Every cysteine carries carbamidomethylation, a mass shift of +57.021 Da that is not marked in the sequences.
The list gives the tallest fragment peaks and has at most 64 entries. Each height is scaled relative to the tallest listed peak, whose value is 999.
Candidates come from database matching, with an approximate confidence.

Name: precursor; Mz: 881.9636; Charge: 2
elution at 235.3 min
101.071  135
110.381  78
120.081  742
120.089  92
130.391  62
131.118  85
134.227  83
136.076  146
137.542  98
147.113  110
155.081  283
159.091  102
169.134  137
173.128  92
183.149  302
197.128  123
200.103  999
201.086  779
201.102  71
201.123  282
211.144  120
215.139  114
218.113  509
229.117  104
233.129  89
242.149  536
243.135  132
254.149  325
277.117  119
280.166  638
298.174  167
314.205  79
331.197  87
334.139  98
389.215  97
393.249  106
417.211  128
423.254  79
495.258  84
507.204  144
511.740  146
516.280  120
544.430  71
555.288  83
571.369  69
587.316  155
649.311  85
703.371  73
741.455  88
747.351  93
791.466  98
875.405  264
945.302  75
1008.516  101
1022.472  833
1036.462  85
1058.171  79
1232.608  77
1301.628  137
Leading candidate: GPVYVACQFPISLLQA (0.99)
Monoisotopic mass: 1761.9124 Da; Share of listed intensity explained: 76%; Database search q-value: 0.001; From protein: Sodium/potassium-transporting ATPase subunit beta-3 (ATP1B3, P54709); Residues: 138-153; Measured neutral mass: 1761.913 Da; Cleavage: one end was not made by the enzyme
Interpreted peaks: 218.113 = y2, 331.197 = y3, 741.455 = y7, 155.081 = b2, 254.149 = b3, 417.211 = b4, 516.280 = b5, 587.316 = b6, 747.351 = b7, 875.405 = b8, 1022.472 = b9, 1232.608 = b11, 200.103 = y2-H2O, 201.086 = y2-NH3, 1301.628 = b12-H2O, 389.215 = a4, 169.134 = int(PV-CO), 173.128 = int(IS-CO), 183.149 = int(PI-CO), 197.128 = int(PV), 201.123 = int(IS), 211.144 = int(PI), 242.149 = int(LQ), 280.166 = int(PIS-H2O), 298.174 = int(PIS), 314.205 = int(ISL), 507.204 = int(ACQF), 101.071 = imm. Q, 120.081 = imm. F, 136.076 = imm. Y

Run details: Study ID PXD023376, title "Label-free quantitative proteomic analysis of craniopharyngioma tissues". Material from Homo sapiens was analysed. Label-free proteomic comparison of the two craniopharyngioma subtypes, adamantinomatous (ACP) and papillary (PCP), using frozen tumor tissue. Six ACP and six PCP tumors were each analysed by single-run LC-MS/MS to find subtype-associated protein changes. Sample details: material: tumor tissue; clinical group: papillary craniopharyngioma. Digest: trypsin. Fragmentation by HCD; spectra measured on Q Exactive Plus.